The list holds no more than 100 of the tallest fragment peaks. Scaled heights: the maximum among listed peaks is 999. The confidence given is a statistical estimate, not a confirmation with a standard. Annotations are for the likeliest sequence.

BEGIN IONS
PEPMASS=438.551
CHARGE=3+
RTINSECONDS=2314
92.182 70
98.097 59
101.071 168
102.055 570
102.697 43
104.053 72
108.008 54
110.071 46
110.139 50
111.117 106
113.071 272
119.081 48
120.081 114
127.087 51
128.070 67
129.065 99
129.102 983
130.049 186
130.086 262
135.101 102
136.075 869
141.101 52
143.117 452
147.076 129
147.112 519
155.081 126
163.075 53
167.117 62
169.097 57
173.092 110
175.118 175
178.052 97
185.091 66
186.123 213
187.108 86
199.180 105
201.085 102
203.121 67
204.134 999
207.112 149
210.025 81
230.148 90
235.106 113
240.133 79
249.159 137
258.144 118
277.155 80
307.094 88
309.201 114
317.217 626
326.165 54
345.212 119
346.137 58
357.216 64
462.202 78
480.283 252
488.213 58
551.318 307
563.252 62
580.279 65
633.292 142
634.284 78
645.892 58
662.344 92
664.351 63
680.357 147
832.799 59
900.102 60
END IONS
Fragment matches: 102.055 -> E immonium | 104.053 -> M immonium | 129.102 -> y_1-18 | 130.086 -> y_1-17 | 136.075 -> Y immonium | 147.112 -> y_1 | 186.123 -> y_2-18 | 187.108 -> y_2-17 | 204.134 -> y_2 | 317.217 -> y_3 | 462.202 -> b_3 | 480.283 -> y_4 | 551.318 -> y_5 | 563.252 -> b_4 | 634.284 -> b_5 | 662.344 -> y_6-18 | 680.357 -> y_6
Possible peptides:
1. [+57.0215]-M[+15.9949]KETAEAYLGK (confidence 75%)
2. another sequence or form (confidence 25%)

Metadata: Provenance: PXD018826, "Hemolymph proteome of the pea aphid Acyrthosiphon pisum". The sample under study is from Acyrthosiphon pisum. Proteins were subjected to digestion with trypsin. MS instrument: Q Exactive.